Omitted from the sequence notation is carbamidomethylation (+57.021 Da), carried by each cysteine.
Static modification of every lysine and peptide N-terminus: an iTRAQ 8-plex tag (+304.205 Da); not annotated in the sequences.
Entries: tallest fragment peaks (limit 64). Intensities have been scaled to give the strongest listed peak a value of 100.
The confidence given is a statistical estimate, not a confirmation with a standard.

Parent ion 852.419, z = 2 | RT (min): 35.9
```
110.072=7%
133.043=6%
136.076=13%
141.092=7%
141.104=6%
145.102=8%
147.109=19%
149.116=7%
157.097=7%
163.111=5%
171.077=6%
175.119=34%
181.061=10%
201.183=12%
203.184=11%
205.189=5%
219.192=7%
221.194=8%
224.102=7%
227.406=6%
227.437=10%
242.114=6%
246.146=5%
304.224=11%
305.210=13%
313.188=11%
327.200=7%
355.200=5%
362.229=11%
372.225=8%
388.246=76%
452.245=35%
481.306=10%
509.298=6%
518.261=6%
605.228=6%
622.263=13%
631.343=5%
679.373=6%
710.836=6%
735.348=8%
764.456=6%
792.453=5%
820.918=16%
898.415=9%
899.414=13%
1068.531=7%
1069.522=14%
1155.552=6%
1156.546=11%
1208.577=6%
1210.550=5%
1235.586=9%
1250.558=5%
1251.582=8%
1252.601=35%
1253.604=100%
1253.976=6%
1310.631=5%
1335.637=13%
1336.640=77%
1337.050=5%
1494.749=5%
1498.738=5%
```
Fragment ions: y1 +R (175.12); y5 (622.26); y6 +L (735.35); y7 +Y (898.42); y9 +GL (1068.53); y10 +S (1155.55); y11 +P (1252.60); b1 +M(ox) (452.25); y5-NH3 (605.23); y11-NH3 (1235.59); int(PSG-H2O) (224.10); int(PSG) (242.11); int(PSGL) (355.20); int(PSGLY) (518.26); int(PSGLYL) (631.34); immonium C(cam) (133.04); immonium Y (136.08)
Peptide call: M(ox)PSGLYLGTCER
Probability correct: 99%
Chemical formula: C65[13C]7H118N19[15N]O23S2 | Backbone bonds with an ion: 7 of 11 | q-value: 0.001 | Neutral mass: 1702.823 Da | Order not shown by the fragments: G4-L5, G8-E11

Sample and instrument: The biological source of the sample is Capra hircus. Sample conditions: strain: Anhui white goat; material: ovary; itraq mix: prepubertal and pubertal ovaries. Protein digestion was performed with trypsin. Measurements were performed with Q Exactive HF as the instrument.